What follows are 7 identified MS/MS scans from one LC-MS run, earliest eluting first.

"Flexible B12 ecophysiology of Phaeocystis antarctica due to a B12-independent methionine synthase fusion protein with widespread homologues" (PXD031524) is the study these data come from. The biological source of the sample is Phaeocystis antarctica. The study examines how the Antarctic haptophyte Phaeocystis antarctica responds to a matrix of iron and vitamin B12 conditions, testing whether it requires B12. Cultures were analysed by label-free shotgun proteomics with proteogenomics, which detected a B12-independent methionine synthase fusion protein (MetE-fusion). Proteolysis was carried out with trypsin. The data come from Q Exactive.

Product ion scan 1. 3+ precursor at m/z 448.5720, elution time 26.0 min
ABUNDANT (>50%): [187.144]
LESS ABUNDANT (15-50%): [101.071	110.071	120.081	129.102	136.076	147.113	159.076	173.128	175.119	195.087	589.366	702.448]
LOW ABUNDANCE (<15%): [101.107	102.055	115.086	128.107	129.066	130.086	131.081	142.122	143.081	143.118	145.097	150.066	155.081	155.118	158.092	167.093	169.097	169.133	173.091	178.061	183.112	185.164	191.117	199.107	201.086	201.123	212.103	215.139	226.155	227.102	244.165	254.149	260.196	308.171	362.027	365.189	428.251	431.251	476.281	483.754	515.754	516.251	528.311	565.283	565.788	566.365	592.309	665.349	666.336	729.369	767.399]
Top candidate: TIVTAEHANM(+15.99)LK
Reliability: confident
Bond coverage: 6 of 11
Protein match: Acetyl-CoA carboxylase (PANT1444_LOCUS14219, A0A7S0EWT1)
Position in protein: 532-543
Species: Phaeocystis antarctica
Observed mass: 1342.694 Da
Assignments:
147.113 → y1
260.196 → y2
592.309 → y5
729.369 → y6
365.189 → y6(2+)
515.754 → y9(2+)
565.283 → y10(2+)
215.139 → b2
129.102 → y1-H2O
130.086 → y1-NH3
528.311 → y5-CH4SO
483.754 → y9-CH4SO(2+)
187.144 → a2
101.107 → K immonium
102.055 → E immonium
110.071 → H immonium
516.251 → y9(2+)+i
565.788 → y10(2+)+i

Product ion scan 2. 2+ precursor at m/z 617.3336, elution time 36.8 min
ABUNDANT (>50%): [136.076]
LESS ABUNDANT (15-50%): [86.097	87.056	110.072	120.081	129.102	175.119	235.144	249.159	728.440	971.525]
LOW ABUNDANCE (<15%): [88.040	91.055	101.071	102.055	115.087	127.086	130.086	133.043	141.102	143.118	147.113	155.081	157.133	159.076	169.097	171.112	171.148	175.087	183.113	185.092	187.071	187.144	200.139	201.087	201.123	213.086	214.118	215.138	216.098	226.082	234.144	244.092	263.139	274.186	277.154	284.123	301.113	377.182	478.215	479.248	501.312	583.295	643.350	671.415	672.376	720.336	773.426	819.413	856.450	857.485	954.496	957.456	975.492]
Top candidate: YVNEGGIQVVR
Reliability: confident
Bond coverage: 7 of 10
Protein match: Uncharacterized protein (PANT1444_LOCUS18590, A0A7S0ND48)
Position in protein: 105-115
Species: Phaeocystis antarctica
Observed mass: 1232.653 Da
Assignments:
175.119 → y1
274.186 → y2
501.312 → y4
671.415 → y6
728.440 → y7
857.485 → y8
971.525 → y9
263.139 → b2
377.182 → b3
954.496 → y9-NH3
235.144 → a2
143.118 → internal GI-CO
159.076 → internal EG-CO
171.112 → internal GI
187.071 → internal EG
214.118 → internal VN
216.098 → internal NE-CO
226.082 → internal NE-H2O
244.092 → internal NE
301.113 → internal NEG
86.097 → L/I immonium
87.056 → N immonium
101.071 → Q immonium
102.055 → E immonium
136.076 → Y immonium

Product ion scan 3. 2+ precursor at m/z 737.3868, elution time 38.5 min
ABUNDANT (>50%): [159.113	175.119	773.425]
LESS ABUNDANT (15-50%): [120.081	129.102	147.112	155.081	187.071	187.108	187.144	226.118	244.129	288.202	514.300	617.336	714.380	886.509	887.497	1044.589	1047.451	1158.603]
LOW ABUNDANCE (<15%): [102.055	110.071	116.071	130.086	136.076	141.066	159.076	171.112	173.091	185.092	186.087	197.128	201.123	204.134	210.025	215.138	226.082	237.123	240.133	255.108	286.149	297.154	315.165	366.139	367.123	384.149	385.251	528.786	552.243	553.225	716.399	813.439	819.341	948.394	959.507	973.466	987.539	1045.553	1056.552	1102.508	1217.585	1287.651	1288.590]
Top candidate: SVENGTIGVNSIQR
Reliability: confident
Bond coverage: 9 of 13
Protein match: Vesicle-fusing ATPase (PANT1444_LOCUS12954, A0A7S0EUH4)
Position in protein: 62-75
Species: Phaeocystis antarctica
Observed mass: 1472.759 Da
Assignments:
175.119 → y1
617.336 → y5
716.399 → y6
773.425 → y7
886.509 → y8
987.539 → y9
1044.589 → y10
1158.603 → y11
1287.651 → y12
187.108 → b2
286.149 → y2-NH3
159.113 → a2
141.066 → internal GT-H2O
159.076 → internal GT
171.112 → internal IG
187.144 → internal TI-CO
197.128 → internal TI-H2O
201.123 → internal SI
215.138 → internal TI
102.055 → E immonium
Probably mixed in: ATAAIVEGDEDDIR/2 at m/z 737.85, with b2 173.091, b3 244.129, y2 288.202, b4 315.165, y7 819.341, y8 948.394, y9 1047.451

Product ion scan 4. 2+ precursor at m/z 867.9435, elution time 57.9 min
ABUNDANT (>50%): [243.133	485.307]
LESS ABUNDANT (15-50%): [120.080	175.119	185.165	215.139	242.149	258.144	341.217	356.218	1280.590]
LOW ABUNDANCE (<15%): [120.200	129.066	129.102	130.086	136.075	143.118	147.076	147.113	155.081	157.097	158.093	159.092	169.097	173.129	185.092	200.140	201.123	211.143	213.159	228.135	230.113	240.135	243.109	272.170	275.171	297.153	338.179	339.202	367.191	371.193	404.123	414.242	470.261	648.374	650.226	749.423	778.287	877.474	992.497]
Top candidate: IELVGAC(+57.02)DGATYPIQK
Reliability: confident
Bond coverage: 10 of 15
Protein match: asparagine--tRNA ligase (PANT1444_LOCUS1679, A0A7S0DYW5)
Position in protein: 133-148
Species: Phaeocystis antarctica
Observed mass: 1733.872 Da
Assignments:
147.113 → y1
275.171 → y2
485.307 → y4
648.374 → y5
749.423 → y6
877.474 → y8
992.497 → y9
1280.590 → y12
243.133 → b2
356.218 → b3
129.102 → y1-H2O
130.086 → y1-NH3
258.144 → y2-NH3
215.139 → a2
129.066 → internal GA
157.097 → internal VG
185.165 → internal LV-CO
211.143 → internal PI
213.159 → internal LV
228.135 → internal VGA
230.113 → internal GAT
242.149 → internal IQ
339.202 → internal PIQ
341.217 → internal LVGA
404.123 → internal GAC(+57.02)D
136.075 → Y immonium

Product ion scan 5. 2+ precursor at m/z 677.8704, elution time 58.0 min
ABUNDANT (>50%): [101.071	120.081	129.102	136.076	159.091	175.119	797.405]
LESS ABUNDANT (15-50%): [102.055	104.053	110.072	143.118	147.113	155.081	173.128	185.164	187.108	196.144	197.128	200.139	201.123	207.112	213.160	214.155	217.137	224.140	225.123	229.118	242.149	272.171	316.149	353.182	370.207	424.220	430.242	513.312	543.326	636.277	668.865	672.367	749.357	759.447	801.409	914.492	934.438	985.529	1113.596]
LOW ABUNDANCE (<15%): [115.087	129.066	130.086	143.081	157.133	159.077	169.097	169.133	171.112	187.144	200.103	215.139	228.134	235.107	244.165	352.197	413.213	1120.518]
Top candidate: QLQALEELPSAR
Reliability: confident
Bond coverage: 8 of 11
Protein match: Cas1p 10 TM acyl transferase domain-containing protein (PANT1444_LOCUS17350, A0A7S0NAI8)
Position in protein: 375-386
Species: Phaeocystis antarctica
Observed mass: 1353.726 Da
Assignments:
175.119 → y1
430.242 → y4
543.326 → y5
672.367 → y6
801.409 → y7
914.492 → y8
985.529 → y9
1113.596 → y10
242.149 → b2
370.207 → b3
413.213 → y4-NH3
224.140 → b2-H2O
225.123 → b2-NH3
352.197 → b3-H2O
353.182 → b3-NH3
424.220 → b4-NH3
101.071 → a1
214.155 → a2
668.865 → prec-H2O(2+)
102.055 → E immonium

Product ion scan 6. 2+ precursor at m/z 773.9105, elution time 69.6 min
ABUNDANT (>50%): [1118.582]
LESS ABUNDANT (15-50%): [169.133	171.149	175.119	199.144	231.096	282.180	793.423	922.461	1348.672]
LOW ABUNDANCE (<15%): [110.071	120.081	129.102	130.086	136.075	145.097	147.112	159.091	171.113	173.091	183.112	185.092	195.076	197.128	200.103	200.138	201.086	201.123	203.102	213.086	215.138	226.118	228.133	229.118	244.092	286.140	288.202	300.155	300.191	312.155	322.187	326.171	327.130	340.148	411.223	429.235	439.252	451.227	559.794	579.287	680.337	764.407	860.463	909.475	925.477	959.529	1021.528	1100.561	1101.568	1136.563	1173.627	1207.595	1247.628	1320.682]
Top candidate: VVTEPVELTQEFR
Reliability: confident
Bond coverage: 11 of 12
Protein match: NADH:ubiquinone oxidoreductase 30kDa subunit domain-containing protein (PANT1444_LOCUS11572, A0A7S0HJX4)
Position in protein: 204-216
Species: Phaeocystis antarctica
Observed mass: 1545.806 Da
Assignments:
175.119 → y1
322.187 → y2
451.227 → y3
579.287 → y4
680.337 → y5
793.423 → y6
922.461 → y7
1021.528 → y8
1118.582 → y9
559.794 → y9(2+)
1247.628 → y10
1348.672 → y11
199.144 → b2
300.191 → b3
429.235 → b4
282.180 → b3-H2O
411.223 → b4-H2O
171.149 → a2
169.133 → internal PV-CO
183.112 → internal VT-H2O
197.128 → internal PV
201.123 → internal VT
203.102 → internal TE-CO
213.086 → internal TE-H2O
215.138 → internal LT
229.118 → internal VE
231.096 → internal TE
326.171 → internal EPV
439.252 → internal PVEL
120.081 → F immonium

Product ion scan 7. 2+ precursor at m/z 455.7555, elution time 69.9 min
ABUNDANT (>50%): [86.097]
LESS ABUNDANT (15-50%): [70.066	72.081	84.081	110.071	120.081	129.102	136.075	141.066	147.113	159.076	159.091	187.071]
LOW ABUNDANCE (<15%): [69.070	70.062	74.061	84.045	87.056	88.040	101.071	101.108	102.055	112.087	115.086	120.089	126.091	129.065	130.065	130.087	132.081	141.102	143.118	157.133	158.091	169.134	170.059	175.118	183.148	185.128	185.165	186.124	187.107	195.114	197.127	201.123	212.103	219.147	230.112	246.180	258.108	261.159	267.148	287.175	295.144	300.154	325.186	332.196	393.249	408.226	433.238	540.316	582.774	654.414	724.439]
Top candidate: ADALFFVK
Reliability: confident
Bond coverage: 6 of 7
Protein match: Cyclic nucleotide-binding domain-containing protein (PANT1444_LOCUS20188, A0A7S0I3S2)
Position in protein: 14-21
Species: Phaeocystis antarctica
Observed mass: 909.496 Da
Assignments:
147.113 → y1
246.180 → y2
393.249 → y3
540.316 → y4
724.439 → y6
187.071 → b2
258.108 → b3
129.102 → y1-H2O
130.087 → y1-NH3
159.076 → a2
230.112 → a3
157.133 → internal AL-CO
185.128 → internal AL
261.159 → internal LF
267.148 → internal FF-CO
295.144 → internal FF
300.154 → internal DAL
332.196 → internal ALF
408.226 → internal LFF
72.081 → V immonium
84.081 → K-NH3 immonium
86.097 → L/I immonium
88.040 → D immonium
101.108 → K immonium
120.081 → F immonium